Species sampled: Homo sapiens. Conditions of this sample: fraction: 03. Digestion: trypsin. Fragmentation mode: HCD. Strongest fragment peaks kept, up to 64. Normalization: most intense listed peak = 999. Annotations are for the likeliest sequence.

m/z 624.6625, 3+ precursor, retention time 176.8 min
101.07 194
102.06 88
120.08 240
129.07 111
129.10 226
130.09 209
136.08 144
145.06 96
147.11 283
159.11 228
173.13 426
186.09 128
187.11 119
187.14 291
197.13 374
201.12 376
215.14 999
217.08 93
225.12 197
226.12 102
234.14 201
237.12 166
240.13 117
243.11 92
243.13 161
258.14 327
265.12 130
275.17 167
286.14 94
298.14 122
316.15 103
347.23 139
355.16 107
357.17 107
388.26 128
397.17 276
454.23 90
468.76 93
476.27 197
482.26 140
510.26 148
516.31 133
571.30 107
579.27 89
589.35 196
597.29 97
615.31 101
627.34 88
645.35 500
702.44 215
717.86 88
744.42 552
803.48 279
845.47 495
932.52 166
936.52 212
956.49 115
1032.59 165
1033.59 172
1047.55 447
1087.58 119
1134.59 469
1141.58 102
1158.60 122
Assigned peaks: y1 +K (147.11); y2 +Q (275.17); y3 +L (388.26); y4 +Q (516.31); y5 +E (645.35); y6 +V (744.42); y7 +T (845.47); y9 +NQ (1087.58); y10 +A (1158.60); b2 +EI (243.13); y1-H2O (129.10); y1-NH3 (130.09); y2-NH3 (258.14); y5-H2O (627.34); y8-NH3 (956.49); y10-NH3 (1141.58); y10-NH3²⁺ (571.30); b2-H2O (225.12); b4-H2O (397.17); b5-H2O (510.26); b6-H2O (597.29); a1 (102.06); a2 (215.14); int. SV-CO (159.11); int. IS-CO (173.13); int. AN (186.09); int. SV (187.11); int. IS (201.12); int. NQ (243.11); int. IN(+0.98)G (286.14); int. VEQ (357.17); Q immonium (101.07)
Peptide: EIN(+0.98)GISVANQTVEQLQK
Confidence: secure, 99%
Mods: deamidation on N3
Elemental formula: C79H134N22O30
Error: +1.1 ppm
Matched intensity: 57%
Organism: Homo sapiens
Order taken from the database: E1-I2, N3-V7, N9-Q10